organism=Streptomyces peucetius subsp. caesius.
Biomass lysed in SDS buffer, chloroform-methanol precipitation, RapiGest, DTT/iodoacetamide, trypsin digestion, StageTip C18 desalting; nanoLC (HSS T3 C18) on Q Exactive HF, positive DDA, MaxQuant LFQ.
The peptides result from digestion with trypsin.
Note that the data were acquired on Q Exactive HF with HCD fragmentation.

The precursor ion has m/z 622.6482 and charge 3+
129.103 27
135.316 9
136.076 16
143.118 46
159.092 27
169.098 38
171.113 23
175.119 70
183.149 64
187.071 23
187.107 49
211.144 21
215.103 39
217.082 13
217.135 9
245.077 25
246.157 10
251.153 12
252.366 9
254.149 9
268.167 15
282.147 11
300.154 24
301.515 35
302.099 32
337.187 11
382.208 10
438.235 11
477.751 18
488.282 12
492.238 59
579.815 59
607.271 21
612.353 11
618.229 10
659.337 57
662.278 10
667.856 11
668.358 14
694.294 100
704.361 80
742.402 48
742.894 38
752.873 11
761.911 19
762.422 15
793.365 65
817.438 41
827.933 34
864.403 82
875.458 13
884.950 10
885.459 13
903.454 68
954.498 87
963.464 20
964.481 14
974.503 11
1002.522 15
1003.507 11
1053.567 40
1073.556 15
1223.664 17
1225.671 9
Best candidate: KLSGSEGPFVAVSDWMR (99%)
Modified residues: none; Calculated mass: 1864.9142 Da; Mass error: +4.6 ppm; Bonds covered: 8 of 16
Labelled peaks:
- 159.092: Imm-W
- 175.119: y1
- 492.238: y3
- 607.271: y4
- 659.337: b7
- 694.294: y5
- 793.365: y6
- 864.403: y7
- 875.458: a9
- 903.454: b9
- 963.464: y8
- 1002.522: b10
- 1073.556: b11
Probable co-eluting peptide: VDEGIEGLVHISELAER, 3+, precursor 622.66. Ions: b2 215.103, y4 488.282, y6 704.361, y7 817.438, y8 954.498, y9 1053.567, y11 1223.664